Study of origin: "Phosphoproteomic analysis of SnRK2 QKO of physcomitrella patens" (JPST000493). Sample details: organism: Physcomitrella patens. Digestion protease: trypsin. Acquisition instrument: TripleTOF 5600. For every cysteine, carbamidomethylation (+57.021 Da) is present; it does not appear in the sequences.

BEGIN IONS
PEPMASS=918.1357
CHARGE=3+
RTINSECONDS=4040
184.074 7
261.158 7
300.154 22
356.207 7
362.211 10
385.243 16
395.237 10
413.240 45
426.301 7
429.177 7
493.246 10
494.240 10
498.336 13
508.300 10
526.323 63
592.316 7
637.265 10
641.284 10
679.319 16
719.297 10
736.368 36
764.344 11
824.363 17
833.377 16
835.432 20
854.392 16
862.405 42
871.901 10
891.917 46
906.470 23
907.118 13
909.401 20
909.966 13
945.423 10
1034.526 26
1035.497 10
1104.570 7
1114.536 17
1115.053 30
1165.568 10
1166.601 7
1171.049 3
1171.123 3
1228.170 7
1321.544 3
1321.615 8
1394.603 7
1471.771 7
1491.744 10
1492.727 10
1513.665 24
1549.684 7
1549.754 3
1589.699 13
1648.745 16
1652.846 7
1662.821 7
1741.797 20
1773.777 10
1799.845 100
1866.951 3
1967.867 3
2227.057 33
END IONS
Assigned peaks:
y2 +NK 261.158
y4 +MT 493.246
y5 +V 592.316
y7 +GS 736.368
y8 +V 835.432
y9 +A 906.470
y10 +Q 1034.526
y11 +M 1165.568
y16 1652.846
y21 2227.057
b3 +GLE 300.154
b4 +L 413.240
b5 +I 526.323
b4-H2O 395.237
a4 385.243
Candidate: GLELIPSENFTSLSVMQAVGSVMTNK 90%
Mods: none; Chemical formula: C119H198N30O40S2; Calculated mass: 2751.3823 Da; Intensity explained: 33%; Cleavages seen: 12 of 25; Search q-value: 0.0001